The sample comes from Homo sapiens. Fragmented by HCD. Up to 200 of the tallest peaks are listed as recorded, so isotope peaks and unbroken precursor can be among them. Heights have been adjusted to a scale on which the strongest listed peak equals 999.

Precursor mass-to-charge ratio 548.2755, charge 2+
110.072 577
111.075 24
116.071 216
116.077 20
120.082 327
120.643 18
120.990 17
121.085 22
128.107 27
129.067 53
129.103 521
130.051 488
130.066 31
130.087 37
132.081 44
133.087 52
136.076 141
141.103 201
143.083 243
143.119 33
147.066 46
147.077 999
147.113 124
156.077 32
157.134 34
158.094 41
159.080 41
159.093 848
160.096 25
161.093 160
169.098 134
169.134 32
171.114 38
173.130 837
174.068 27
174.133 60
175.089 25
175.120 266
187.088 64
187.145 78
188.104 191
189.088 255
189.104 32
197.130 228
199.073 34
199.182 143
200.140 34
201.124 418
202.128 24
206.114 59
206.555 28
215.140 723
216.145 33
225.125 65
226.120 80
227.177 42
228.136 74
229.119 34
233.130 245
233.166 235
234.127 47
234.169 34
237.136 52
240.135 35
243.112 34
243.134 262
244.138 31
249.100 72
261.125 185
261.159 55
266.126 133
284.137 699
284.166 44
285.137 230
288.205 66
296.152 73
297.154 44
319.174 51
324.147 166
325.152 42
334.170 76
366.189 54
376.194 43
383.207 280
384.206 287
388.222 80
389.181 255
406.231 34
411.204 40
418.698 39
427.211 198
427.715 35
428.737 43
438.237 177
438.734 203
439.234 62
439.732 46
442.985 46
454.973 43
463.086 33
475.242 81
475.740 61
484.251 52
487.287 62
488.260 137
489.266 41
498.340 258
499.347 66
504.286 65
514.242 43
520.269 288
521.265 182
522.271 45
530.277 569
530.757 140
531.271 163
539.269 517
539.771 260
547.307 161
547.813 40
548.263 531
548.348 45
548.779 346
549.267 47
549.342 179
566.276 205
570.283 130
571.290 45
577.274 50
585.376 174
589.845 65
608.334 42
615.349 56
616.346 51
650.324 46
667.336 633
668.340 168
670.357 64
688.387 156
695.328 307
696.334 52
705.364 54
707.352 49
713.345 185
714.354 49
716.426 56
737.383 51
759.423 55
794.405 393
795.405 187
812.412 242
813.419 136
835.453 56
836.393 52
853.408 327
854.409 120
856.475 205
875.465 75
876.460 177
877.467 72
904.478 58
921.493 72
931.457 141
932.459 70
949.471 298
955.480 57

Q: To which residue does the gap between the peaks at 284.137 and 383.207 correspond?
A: Observed difference: 99.070. Matching residue: valine (V). Residue mass: 99.068.

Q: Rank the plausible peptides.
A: {"ELWHFVHQ": "99%"}

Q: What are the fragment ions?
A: 147.08 y1, 284.14 y2, 383.21 y3, 530.28 y4, 667.34 y5, 334.17 y5++, 853.41 y6, 427.21 y6++, 243.13 b2, 566.28 b4, 713.35 b5, 812.41 b6, 949.47 b7, 475.24 b7++, 129.07 y1-H2O, 130.05 y1-NH3, 266.13 y2-H2O, 836.39 y6-NH3, 418.70 y6-NH3++, 225.13 b2-H2O, 411.20 b3-H2O, 695.33 b5-H2O, 794.41 b6-H2O, 931.46 b7-H2O, 215.14 a2, 539.27 parent-H2O++, 237.14 int. VH, 285.14 int. HF, 296.15 int. WH-CO, 324.15 int. WH, 384.21 int. HFV, 521.27 int. HFVH, 570.28 int. WHFV, 110.07 immonium H, 120.08 immonium F, 159.09 immonium W, 111.08 immonium H isotope, 121.09 immonium F isotope, 160.10 immonium W isotope, 216.15 a2 isotope, 244.14 b2 isotope, 325.15 int. WH isotope, 427.72 y6++ isotope, 475.74 b7++ isotope, 522.27 int. HFVH isotope, 539.77 parent-H2O++ isotope, 571.29 int. WHFV isotope, 668.34 y5 isotope, 696.33 b5-H2O isotope, 714.35 b5 isotope, 795.41 b6-H2O isotope, 813.42 b6 isotope, 854.41 y6 isotope, 932.46 b7-H2O isotope

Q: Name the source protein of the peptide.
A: Protein Aster-B (GRAMD1B, Q3KR37), residues 213 to 220.

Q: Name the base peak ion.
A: Peak at m/z 147.077, assigned y1: the last residue (Q), charge 1+.

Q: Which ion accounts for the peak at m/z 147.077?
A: Peak m/z 147.077 -> y1: the last residue (Q), charge 1+.

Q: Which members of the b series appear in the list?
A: b2, b4, b5, b6 and b7.